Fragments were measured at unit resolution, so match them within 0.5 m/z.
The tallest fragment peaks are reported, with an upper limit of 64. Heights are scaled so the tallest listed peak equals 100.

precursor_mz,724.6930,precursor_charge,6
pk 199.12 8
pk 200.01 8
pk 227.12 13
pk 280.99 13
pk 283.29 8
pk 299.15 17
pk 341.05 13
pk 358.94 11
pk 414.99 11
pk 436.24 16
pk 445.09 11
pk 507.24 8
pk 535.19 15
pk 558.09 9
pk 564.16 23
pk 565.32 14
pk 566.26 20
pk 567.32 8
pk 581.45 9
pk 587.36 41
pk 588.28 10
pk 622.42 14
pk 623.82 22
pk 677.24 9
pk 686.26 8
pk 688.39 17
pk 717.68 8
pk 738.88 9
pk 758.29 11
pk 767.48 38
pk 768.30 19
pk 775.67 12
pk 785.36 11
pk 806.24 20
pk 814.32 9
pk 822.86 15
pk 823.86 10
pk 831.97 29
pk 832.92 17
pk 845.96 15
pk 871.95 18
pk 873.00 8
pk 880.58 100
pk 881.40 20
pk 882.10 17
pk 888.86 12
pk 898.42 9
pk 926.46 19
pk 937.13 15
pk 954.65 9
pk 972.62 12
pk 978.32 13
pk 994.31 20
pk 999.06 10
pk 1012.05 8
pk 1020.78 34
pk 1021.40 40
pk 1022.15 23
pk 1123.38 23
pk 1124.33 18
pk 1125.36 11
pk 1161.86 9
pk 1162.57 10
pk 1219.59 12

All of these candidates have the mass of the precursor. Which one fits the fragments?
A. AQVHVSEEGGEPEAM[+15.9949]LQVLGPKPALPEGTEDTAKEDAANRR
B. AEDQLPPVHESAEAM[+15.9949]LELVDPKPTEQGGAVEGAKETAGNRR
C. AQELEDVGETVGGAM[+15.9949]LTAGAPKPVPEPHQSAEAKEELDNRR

The answer is A. b and y ions matched in the spectrum: 26 for A, 4 for B and 9 for C.

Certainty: 0.99
Fragment matches:
  445.09 y3
  587.36 y5
  623.82 y11^2+
  688.39 y12^2+
  738.88 y13^2+
  767.48 y14^2+
  972.62 y18^2+
  1021.40 y19^2+
  1162.57 y22^2+
  845.96 y24^3+
  926.46 y26^3+
  999.06 y28^3+
  299.15 b3
  436.24 b4
  535.19 b5
  622.42 b6
  994.31 b10
  1123.38 b11
  954.65 b18^2+
  880.58 b8 or y16^2+
  588.28 y5 iso1
  1124.33 b11 iso1